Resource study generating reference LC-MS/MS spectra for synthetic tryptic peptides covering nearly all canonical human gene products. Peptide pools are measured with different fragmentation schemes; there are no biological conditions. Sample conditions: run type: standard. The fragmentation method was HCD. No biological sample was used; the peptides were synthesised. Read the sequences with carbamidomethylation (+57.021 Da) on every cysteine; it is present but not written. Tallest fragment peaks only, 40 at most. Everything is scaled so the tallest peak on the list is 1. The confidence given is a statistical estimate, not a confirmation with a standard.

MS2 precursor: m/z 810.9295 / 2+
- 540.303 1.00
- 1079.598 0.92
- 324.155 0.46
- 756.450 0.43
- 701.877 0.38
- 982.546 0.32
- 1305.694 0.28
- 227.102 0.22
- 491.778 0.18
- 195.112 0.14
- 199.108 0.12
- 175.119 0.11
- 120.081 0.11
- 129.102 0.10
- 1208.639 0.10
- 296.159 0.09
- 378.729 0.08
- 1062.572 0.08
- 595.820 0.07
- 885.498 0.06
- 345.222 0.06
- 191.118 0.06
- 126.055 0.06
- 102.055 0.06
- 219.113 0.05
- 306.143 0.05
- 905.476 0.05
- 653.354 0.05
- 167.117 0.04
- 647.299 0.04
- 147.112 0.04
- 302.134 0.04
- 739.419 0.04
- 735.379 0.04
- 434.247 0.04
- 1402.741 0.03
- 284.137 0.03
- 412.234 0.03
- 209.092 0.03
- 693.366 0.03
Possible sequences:
- FAPPEPPEPWKGIR: very high
Modified residues: none
Elemental formula: C78H113N19O19
Share of listed intensity explained: 92%
Bond coverage: 9 of 13
Observed mass: 1619.844 Da
Stretches of unproven order: F1-A2, P9-K11, G12-I13
Interpreted peaks: 102.055: imm. E, 120.081: imm. F, 167.117: int. PP-28, 175.119: y1, 191.118: a2, 195.112: int. PP, 199.108: int. PE-28, 209.092: int. PE-18, 219.113: b2, 227.102: int. PE, 284.137: int. PW, 306.143: int. PPE-18, 324.155: int. PPE, 345.222: y3, 412.234: int. PWK, 434.247: y7-18^2, 491.778: y8^2, 540.303: y9^2, 595.820: y10-18^2, 647.299: int. PPEPPE, 653.354: y11^2, 693.366: y12-17^2, 701.877: y12^2, 735.379: int. PPEPWK, 739.419: y6-17, 756.450: y6, 885.498: y7, 982.546: y8, 1062.572: y9-17, 1079.598: y9, 1208.639: y10, 1305.694: y11, 1402.741: y12